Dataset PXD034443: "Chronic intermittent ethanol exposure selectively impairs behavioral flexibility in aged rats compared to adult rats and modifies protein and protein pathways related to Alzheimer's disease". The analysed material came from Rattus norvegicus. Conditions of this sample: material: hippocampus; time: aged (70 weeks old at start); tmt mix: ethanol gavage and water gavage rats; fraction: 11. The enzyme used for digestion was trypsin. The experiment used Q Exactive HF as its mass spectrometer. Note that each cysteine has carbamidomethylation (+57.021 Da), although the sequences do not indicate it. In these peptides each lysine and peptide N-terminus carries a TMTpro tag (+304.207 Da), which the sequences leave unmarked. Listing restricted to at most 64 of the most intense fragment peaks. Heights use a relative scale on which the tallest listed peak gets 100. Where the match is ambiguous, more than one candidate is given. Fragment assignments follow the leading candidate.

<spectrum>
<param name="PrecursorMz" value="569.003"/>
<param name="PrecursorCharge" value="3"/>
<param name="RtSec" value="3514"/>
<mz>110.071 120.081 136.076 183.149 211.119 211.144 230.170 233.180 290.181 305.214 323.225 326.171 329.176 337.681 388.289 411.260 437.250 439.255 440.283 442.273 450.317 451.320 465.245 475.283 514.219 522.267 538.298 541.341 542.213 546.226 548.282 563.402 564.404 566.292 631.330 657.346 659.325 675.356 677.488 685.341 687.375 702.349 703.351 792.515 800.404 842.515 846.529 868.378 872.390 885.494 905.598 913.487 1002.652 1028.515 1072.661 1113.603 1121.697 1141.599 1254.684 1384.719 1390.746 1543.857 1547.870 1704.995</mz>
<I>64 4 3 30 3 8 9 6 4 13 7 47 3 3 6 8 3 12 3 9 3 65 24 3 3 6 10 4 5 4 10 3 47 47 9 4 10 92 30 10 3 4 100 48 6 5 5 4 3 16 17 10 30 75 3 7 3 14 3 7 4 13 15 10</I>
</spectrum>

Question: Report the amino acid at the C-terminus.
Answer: That is lysine (K).

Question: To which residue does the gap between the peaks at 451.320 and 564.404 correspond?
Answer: A residue mass of 113.084, that of leucine or isoleucine (L/I), matches the observed gap of 113.084.

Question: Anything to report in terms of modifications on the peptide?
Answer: No modification to report.

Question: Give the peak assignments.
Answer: y1 (451.32); y2 (564.40); y3 (677.49); y4 (792.52); y5 (905.60); y6 (1002.65); b1 (465.25); b2 (566.29); b3 (703.35); b4 (800.40); b5 (913.49); b6 (1028.52); b7 (1141.60); b8 (1254.68); y7-H2O (1121.70); b2-H2O (548.28); b3-H2O (685.34); a1 (437.25); a2 (538.30); a3 (675.36); a5 (885.49); a7 (1113.60); prec (1705.00); internal PL-CO (183.15); internal PL (211.14); internal PLD (326.17); internal PLDL (439.26); immonium H (110.07); whole tag (305.21)

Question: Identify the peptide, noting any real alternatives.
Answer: CTHPLDLLK
Conf.: 0.99

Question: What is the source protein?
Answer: Mitochondrial dicarboxylate carrier (Slc25a10, O89035), residues 22 to 30.

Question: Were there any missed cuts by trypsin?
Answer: No.

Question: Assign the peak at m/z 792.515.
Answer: The peak at m/z 792.515 is assigned to y4, which represents the last 4 residues (DLLK), charge 1+.

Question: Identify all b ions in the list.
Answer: b1, b2, b3, b4, b5, b6, b7 and b8.